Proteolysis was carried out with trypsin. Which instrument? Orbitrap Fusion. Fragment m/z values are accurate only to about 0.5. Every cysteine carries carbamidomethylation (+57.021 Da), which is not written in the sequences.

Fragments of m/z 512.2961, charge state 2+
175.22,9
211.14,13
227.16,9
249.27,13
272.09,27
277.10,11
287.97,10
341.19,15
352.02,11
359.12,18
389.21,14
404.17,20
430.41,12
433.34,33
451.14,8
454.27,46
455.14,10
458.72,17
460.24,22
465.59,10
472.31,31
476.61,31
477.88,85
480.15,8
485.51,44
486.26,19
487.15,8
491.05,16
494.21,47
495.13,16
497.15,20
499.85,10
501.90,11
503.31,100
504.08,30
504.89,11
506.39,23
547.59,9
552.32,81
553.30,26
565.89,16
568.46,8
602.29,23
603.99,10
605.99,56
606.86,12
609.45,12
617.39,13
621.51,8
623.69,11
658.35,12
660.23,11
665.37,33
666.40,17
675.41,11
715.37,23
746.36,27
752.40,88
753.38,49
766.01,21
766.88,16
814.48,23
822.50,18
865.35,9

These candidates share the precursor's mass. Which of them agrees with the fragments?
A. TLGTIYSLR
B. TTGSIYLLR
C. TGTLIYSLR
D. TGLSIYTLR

It is D, TGLSIYTLR.

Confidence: 0.99
Matched peaks: [(175.22, "y_1"), (272.09, "b_3"), (341.19, "b_4-H2O"), (359.12, "b_4"), (389.21, "y_3"), (433.34, "y_7++"), (454.27, "b_5-H2O"), (455.14, "b_5-H2O isotope"), (472.31, "b_5"), (503.31, "prec-H2O++"), (552.32, "y_4"), (553.30, "y_4 isotope"), (617.39, "b_6-H2O"), (665.37, "y_5"), (666.40, "y_5 isotope"), (752.40, "y_6"), (753.38, "y_6 isotope"), (865.35, "y_7")]